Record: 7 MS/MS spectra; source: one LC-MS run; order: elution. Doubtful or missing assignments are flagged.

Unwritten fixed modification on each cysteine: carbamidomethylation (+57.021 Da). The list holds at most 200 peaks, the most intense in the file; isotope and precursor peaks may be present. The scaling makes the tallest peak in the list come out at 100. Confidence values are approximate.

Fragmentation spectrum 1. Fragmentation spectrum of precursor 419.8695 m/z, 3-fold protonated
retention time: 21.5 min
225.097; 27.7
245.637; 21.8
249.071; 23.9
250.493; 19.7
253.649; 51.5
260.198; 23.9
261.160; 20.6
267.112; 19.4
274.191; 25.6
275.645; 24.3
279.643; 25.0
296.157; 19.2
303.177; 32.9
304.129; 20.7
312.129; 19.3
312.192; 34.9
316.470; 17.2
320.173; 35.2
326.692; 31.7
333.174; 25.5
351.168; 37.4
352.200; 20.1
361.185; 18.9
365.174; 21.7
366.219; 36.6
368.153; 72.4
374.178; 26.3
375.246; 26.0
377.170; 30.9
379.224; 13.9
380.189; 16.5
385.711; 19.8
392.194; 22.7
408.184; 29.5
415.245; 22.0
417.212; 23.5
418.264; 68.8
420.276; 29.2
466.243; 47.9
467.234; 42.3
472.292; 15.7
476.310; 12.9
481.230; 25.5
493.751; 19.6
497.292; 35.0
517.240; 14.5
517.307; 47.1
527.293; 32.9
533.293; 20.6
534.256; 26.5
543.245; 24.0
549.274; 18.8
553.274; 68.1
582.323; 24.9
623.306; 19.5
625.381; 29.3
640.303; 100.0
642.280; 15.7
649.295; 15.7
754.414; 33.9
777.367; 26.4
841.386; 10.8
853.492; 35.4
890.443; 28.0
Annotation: 303.177 = y3 +AGR; 466.243 = y4 +Y; 553.274 = y5 +S; 640.303 = y6 +S; 777.367 = y7 +H; 890.443 = y8 +I; 368.153 = b3 +THE; 312.129 = int. HSS
Peptide call: THEIHSSYAGR
ID confidence: confident
Runners-up: nothing close
Formula: C53H80N18O18
Bonds covered: 6 of 10
Peptide ends: one end was not made by the enzyme
Stretches of unproven order: T1-E3, A9-R11

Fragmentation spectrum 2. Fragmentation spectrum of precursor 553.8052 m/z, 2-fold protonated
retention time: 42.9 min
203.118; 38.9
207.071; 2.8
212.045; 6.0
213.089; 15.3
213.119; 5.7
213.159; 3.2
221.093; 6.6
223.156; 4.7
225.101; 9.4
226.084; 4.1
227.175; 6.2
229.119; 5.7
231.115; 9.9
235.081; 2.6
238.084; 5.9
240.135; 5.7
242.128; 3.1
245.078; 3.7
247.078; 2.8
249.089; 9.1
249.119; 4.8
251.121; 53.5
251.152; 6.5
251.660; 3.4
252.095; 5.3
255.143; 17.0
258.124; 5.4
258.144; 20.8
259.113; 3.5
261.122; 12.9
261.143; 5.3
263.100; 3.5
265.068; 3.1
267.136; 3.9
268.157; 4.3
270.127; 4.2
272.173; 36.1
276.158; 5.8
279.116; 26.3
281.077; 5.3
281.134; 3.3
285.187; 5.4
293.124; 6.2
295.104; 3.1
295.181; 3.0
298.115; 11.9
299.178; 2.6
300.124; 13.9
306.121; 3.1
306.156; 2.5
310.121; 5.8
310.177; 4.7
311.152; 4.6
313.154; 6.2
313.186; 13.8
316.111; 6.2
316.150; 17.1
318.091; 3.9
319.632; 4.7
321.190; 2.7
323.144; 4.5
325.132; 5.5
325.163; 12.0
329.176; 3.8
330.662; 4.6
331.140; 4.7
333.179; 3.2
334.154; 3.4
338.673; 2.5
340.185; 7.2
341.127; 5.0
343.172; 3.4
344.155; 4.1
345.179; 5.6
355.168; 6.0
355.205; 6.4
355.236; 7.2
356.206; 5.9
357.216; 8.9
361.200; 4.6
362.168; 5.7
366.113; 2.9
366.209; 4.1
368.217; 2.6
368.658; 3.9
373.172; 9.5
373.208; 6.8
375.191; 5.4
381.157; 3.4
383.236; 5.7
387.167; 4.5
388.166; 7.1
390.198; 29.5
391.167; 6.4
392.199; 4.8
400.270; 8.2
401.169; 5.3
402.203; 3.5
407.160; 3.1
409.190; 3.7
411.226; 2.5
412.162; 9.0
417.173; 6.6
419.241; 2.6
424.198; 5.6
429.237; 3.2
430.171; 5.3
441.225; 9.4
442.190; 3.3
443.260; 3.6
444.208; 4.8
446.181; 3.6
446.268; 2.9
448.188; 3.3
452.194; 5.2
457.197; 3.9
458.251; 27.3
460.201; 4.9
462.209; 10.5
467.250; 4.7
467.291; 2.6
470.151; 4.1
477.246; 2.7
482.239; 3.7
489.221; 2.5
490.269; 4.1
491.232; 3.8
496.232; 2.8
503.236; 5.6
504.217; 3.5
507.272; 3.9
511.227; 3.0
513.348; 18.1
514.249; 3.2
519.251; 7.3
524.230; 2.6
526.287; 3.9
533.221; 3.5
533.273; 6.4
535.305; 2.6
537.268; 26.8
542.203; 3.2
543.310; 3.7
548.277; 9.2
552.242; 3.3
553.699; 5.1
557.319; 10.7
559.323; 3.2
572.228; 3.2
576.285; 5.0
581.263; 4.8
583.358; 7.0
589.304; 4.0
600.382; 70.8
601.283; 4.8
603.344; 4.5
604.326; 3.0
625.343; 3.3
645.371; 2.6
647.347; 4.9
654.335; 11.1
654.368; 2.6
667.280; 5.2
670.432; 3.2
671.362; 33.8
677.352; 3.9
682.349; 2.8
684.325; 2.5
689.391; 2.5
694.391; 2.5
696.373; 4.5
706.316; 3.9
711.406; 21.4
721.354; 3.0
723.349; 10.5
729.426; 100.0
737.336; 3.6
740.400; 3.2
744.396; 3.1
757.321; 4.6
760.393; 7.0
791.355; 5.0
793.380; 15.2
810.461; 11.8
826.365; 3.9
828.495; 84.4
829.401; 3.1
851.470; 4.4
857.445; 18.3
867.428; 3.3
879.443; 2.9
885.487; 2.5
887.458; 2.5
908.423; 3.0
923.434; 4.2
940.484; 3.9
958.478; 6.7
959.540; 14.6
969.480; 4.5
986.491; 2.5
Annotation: 272.173 = y2 +PR; 400.270 = y3 +K; 513.348 = y4 +L; 600.382 = y5 +S; 729.426 = y6 +E; 828.495 = y7 +V; 959.540 = y8 +M; 279.116 = b2 +FM; 255.143 = y2-NH3; 383.236 = y3-NH3; 583.358 = y5-NH3; 711.406 = y6-H2O; 489.221 = b4-H2O; 251.121 = a2; 316.150 = int. VES; 429.237 = int. VESL
Peptide call: FMVESLKPR
ID confidence: confident
Runners-up: nothing close
Formula: C50H83N13O13S
Bonds covered: 7 of 8
Species: Arabidopsis thaliana
Peptide ends: one end was not made by the enzyme
Stretches of unproven order: P8-R9

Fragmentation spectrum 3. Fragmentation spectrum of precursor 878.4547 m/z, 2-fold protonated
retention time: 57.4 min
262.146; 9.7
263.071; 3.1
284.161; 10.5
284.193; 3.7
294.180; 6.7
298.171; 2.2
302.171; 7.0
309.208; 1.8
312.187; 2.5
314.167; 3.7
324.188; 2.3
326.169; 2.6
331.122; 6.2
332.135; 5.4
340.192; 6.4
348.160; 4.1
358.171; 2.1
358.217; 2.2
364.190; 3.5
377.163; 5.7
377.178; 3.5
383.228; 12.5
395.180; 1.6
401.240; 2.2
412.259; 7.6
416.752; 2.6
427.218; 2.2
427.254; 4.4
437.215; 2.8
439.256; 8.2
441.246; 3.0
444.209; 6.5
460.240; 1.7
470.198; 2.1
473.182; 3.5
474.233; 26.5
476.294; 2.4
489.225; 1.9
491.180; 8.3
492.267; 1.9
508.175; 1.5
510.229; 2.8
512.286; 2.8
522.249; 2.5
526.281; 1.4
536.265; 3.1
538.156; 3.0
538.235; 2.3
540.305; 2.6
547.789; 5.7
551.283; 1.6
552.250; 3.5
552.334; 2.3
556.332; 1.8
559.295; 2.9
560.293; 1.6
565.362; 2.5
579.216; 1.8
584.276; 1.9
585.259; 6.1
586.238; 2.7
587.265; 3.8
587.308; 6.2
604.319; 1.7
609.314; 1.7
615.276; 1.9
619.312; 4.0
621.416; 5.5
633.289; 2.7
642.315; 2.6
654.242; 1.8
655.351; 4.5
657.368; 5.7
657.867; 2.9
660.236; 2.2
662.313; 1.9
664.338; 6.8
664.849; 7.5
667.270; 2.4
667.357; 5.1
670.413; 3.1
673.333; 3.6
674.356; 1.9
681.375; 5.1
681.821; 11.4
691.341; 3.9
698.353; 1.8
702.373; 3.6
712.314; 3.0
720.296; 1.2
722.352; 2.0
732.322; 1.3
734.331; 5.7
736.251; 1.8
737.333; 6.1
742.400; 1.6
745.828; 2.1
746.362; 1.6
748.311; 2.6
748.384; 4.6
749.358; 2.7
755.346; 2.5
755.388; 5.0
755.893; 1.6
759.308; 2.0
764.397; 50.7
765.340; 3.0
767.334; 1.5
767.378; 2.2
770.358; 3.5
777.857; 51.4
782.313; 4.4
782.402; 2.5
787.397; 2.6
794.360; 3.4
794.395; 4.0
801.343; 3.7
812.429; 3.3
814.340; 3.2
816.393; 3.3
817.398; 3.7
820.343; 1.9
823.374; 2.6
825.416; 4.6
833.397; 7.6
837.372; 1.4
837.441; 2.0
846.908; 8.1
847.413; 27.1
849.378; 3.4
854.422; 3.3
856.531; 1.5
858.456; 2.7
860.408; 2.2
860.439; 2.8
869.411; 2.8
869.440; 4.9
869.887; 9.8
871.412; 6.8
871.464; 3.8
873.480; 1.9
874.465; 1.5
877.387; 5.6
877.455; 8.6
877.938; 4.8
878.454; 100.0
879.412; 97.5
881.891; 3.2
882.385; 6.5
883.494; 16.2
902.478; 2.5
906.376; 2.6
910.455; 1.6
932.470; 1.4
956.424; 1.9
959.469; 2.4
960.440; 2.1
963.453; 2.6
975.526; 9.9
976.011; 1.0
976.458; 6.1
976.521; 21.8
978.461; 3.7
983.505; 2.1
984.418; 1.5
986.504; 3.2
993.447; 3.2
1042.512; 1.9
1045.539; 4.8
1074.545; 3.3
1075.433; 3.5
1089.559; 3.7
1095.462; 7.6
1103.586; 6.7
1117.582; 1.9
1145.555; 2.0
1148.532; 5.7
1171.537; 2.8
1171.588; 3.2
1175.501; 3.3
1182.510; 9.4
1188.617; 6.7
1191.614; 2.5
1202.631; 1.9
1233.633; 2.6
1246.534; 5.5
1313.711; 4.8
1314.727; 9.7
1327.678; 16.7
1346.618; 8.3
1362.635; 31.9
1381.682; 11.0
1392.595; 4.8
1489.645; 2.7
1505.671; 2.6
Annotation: 377.163 = y3 +N[+0.9840]DK; 619.312 = y5 +NK; 734.331 = y6 +D; 847.413 = y7 +L; 976.458 = y8 +E; 1089.559 = y9 +L; 1188.617 = y10 +V; 764.397 = y13++ +PIE; 326.169 = b3 +DIP; 439.256 = b4 +I; 667.357 = b6 +EV; 536.265 = y9-H2O++; 1171.588 = y10-NH3; 755.388 = y13-H2O++; 812.429 = y14-NH3++; 1233.633 = b11-H2O; 681.375 = b12-H2O++; 298.171 = a3; 869.440 = parent-H2O++; 878.454 = parent++; 358.171 = int. DNK; 755.893 = y13-H2O++ iso1
Peptide call: DIPIEVLELDNKN[+0.9840]DK
ID confidence: possible
Runners-up: DIPIEVLELDN[+0.9840]KNDK (unlikely)
The fragments leave the site open.

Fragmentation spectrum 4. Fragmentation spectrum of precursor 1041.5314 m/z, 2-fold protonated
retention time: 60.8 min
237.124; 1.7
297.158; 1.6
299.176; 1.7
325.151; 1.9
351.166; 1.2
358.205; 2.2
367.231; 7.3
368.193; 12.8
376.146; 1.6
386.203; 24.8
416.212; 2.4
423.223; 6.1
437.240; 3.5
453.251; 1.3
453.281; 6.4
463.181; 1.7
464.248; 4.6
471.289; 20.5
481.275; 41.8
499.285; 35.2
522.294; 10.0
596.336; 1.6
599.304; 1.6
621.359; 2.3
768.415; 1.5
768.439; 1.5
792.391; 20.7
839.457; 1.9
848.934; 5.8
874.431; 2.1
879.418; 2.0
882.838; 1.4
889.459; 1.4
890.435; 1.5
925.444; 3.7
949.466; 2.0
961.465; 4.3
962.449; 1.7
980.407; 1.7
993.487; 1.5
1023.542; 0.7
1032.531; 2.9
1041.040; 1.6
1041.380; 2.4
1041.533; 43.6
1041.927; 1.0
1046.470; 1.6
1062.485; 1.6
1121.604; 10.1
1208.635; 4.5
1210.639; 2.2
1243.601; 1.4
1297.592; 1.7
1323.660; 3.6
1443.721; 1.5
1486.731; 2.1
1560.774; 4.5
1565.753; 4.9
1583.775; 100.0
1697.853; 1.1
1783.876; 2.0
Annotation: 423.223 = y3 +FEK; 522.294 = y4 +V; 621.359 = y5 +V; 768.439 = y6 +F; 839.457 = y7 +A; 1121.604 = y10 +PGQ; 1208.635 = y11 +S; 1323.660 = y12 +D; 1486.731 = y13 +Y; 1583.775 = y14 +P; 792.391 = y14++; 848.934 = y15++ +L; 1783.876 = y16 +S; 949.466 = y17++ +N; 299.176 = b3 +ALN; 386.203 = b4 +S; 499.285 = b5 +L; 596.336 = b6 +P; 874.431 = b8 +YD; 961.465 = b9 +S; 1243.601 = b12 +PGQ; 1560.774 = b15 +AFV; 1565.753 = y14-H2O; 368.193 = b4-H2O; 481.275 = b5-H2O; 1297.592 = b13-NH3; 1032.531 = parent-H2O++; 1041.533 = parent++; 463.181 = int. PYDS
Peptide call: ALNSLPYDSPGQAFVVFEK
ID confidence: confident
Runners-up: nothing close
Formula: C97H144N22O29
Bonds covered: 13 of 18
Species: Arabidopsis thaliana
Stretches of unproven order: A1-L2, P10-Q12, F17-K19

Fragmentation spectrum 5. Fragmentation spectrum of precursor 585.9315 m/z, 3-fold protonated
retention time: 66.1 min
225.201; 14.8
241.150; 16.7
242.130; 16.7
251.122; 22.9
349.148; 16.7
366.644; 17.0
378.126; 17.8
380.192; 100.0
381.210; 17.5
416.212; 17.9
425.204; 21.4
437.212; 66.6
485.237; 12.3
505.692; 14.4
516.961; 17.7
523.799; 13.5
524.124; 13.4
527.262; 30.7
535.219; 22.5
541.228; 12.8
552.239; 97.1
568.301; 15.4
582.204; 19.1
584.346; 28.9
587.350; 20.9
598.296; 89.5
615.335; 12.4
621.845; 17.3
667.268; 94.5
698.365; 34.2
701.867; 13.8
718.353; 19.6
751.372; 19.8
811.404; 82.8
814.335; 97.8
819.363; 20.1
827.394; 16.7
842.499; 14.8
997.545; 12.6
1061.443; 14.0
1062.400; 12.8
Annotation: 437.212 = y3 +FDR; 552.239 = y4 +D; 667.268 = y5 +D; 814.335 = y6 +F; 380.192 = b3 +[+42.0106]-SHI; 527.262 = b4 +F; 598.296 = b5 +A; 811.404 = b7 +VN; 535.219 = y4-NH3; 378.126 = int. FDD
Peptide call: [+42.0106]-SHIFAVNMFDDFDR
ID confidence: probable
Runners-up: nothing close
Formula: C79H110N20O24S
Bonds covered: 8 of 13
Stretches of unproven order: S1-I3, V6-N7, F12-R14

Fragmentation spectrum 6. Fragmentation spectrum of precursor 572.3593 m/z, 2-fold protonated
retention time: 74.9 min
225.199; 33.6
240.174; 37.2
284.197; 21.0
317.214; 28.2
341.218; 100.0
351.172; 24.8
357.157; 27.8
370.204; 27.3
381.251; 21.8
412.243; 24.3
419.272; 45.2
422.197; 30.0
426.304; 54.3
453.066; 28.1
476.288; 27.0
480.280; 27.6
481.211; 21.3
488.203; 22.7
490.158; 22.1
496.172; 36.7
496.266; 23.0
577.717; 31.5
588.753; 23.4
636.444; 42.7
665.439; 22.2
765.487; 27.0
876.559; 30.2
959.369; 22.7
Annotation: 317.214 = y3 +LGK; 480.280 = y4 +Y; 876.559 = y8; 381.251 = b4; 240.174 = a3
Peptide call: PLGLGLLYLGK
ID confidence: likely
Runners-up: nothing close

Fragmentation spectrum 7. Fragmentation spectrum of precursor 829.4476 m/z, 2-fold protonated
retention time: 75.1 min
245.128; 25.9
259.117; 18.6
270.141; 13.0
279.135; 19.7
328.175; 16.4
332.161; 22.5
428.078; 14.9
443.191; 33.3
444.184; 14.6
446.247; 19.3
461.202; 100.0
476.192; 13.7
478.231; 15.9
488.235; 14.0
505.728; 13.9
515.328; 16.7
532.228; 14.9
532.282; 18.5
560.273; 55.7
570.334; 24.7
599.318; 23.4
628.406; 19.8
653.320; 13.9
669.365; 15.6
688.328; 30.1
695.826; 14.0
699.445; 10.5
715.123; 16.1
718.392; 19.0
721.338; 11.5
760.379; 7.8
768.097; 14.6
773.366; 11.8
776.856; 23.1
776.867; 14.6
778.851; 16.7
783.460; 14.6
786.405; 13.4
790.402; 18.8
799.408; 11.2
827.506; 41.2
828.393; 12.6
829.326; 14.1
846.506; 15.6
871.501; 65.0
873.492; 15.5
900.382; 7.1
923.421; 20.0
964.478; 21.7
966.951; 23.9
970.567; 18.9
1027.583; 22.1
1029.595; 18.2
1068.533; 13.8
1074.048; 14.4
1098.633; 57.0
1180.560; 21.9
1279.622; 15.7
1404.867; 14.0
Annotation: 515.328 = y5; 628.406 = y6 +L; 871.501 = y8 +QD; 970.567 = y9 +V; 1027.583 = y10 +G; 1098.633 = y11 +A; 245.128 = b2 +[+26.0157]-FA; 332.161 = b3 +S; 461.202 = b4 +E; 560.273 = b5 +V; 688.328 = b7 +AG; 443.191 = b4-H2O
Peptide call: [+26.0157]-FASEVAGVQDLGILGR
ID confidence: probable
Runners-up: nothing close
Bonds covered: 9 of 15
Stretches of unproven order: F1-A2, Q9-D10, G12-R16

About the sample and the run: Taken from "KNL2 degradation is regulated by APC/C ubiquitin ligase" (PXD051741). Sample source (organism): Arabidopsis thaliana. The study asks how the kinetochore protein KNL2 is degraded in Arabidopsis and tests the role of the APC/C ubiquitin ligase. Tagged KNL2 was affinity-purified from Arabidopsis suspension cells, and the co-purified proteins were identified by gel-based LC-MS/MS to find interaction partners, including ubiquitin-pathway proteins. Protease used: trypsin. The instrument was maXis.